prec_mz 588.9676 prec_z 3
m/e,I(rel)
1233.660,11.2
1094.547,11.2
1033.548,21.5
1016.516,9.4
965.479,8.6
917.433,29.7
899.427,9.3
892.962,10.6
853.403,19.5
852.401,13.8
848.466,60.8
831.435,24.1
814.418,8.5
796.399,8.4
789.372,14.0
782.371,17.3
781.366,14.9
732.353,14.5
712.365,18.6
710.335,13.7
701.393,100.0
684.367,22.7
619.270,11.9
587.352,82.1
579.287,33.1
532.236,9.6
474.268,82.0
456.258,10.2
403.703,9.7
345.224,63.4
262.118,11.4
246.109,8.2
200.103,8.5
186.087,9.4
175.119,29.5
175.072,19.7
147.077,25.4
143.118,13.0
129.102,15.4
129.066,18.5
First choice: SSDNKSLGQFNLEGIR
Confidence: very strong, 99%
Modifications: none
Formula: C74H121N23O27
Cleavages seen: 11 of 15
Assignments: a2 at 147.077 | b2 at 175.072 | y1 at 175.119 | int. GQ at 186.087 | int. FN at 262.118 | y3 at 345.224 | y4-H2O at 456.258 | y4 at 474.268 | b5 at 532.236 | y5 at 587.352 | b6 at 619.270 | y6-NH3 at 684.367 | y6 at 701.393 | b7 at 732.353 | b8 at 789.372 | y7-NH3 at 831.435 | y7 at 848.466 | b9-H2O at 899.427 | b9 at 917.433 | y9-NH3 at 1016.516 | y9 at 1033.548 | y11 at 1233.660

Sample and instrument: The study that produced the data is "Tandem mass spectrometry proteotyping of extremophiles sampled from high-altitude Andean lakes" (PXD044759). The sample: organism: unclassified Chromatiaceae bacterium; strain: isolate SS13; material: cells. Digestion protease: trypsin. The mass spectrometer used for acquisition was Q Exactive HF.